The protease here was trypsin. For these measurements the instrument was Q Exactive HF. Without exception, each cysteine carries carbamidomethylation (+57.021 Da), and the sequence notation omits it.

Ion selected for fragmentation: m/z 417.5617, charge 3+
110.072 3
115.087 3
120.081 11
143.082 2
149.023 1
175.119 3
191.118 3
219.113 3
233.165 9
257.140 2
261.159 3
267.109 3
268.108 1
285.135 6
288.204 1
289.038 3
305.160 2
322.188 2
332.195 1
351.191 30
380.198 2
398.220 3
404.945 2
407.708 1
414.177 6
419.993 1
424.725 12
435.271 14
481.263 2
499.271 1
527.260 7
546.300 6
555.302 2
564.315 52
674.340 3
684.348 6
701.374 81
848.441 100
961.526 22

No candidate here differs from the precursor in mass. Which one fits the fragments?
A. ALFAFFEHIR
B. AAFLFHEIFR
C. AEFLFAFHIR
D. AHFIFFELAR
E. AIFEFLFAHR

B, that is, AAFLFHEIFR. Looking at matched b and y ions, we get 7 for A, 11 for B, 3 for C, 1 for D and 3 for E.

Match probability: 99%
Explained peaks:
m/z 110.07: Imm-H
m/z 115.09: a2
m/z 120.08: Imm-F
m/z 143.08: b2
m/z 175.12: y1
m/z 191.12: AF-CO internal
m/z 219.11: AF internal
m/z 233.17: FL-CO internal
m/z 257.14: FH-CO internal
m/z 261.16: FL internal
m/z 267.11: HE internal
m/z 285.14: FH internal
m/z 305.16: y2-NH3
m/z 322.19: y2
m/z 332.20: AFL internal
m/z 351.19: y5(2+)
m/z 398.22: LFH internal
m/z 414.18: FHE internal
m/z 424.73: y6(2+)
m/z 435.27: y3
m/z 481.26: y7(2+)
m/z 527.26: LFHE internal
m/z 546.30: y4-H2O
m/z 564.32: y4
m/z 684.35: y5-NH3
m/z 701.37: y5
m/z 848.44: y6
m/z 961.53: y7